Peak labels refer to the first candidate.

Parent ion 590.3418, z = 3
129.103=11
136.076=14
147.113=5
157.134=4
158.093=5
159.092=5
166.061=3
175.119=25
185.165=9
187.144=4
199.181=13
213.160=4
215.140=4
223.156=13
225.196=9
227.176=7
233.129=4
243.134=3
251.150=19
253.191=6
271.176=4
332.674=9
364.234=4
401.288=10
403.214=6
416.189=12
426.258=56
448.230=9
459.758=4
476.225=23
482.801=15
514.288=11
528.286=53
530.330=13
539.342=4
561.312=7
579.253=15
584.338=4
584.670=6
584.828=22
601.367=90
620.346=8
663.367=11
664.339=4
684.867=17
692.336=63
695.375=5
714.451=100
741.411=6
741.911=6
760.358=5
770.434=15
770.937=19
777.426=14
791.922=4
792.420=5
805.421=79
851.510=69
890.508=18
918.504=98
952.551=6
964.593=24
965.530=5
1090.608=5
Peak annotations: 136.076 Imm-Y | 158.093 y1-NH3 | 175.119 y1 | 199.181 int. LI-CO | 215.140 int. EL-CO | 223.156 int. LH-CO | 227.176 int. LI | 243.134 int. EL | 251.150 int. LH | 271.176 y2-NH3 | 364.234 int. ILH | 401.288 y3 | 403.214 b7^2+ | 416.189 b4 | 426.258 y7^2+ | 459.758 b8^2+ | 482.801 y8^2+ | 528.286 b9^2+ | 530.330 y4 | 539.342 y9^2+ | 579.253 b5 | 584.338 prec-H2O^3+ | 584.670 prec-NH3^3+ | 584.828 b10^2+ | 601.367 y5 | 620.346 b11^2+ | 664.339 a6 | 684.867 b12^2+ | 692.336 b6 | 714.451 y6 | 741.411 b13^2+ | 741.911 b13^2+ M+1 | 777.426 a7 | 805.421 b7 | 851.510 y7 | 890.508 a8 | 918.504 b8 | 964.593 y8
Possible sequences:
1) SRGDYLILHLAELIR (99%)
Mods: none; Formula: C80H133N23O22; Monoisotopic mass: 1767.9996 Da; Explained intensity: 82%; Cleavages seen: 11 of 14; Protein's organism: Drosophila melanogaster; Neutral mass: 1768.004 Da

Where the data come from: The biological source of the sample is Drosophila melanogaster. Conditions of this sample: strain: S2R+; material: cells; genotype: control knockdown (lacZ dsRNA). Proteolytic enzyme: trypsin. These are HCD spectra acquired on Q Exactive Plus.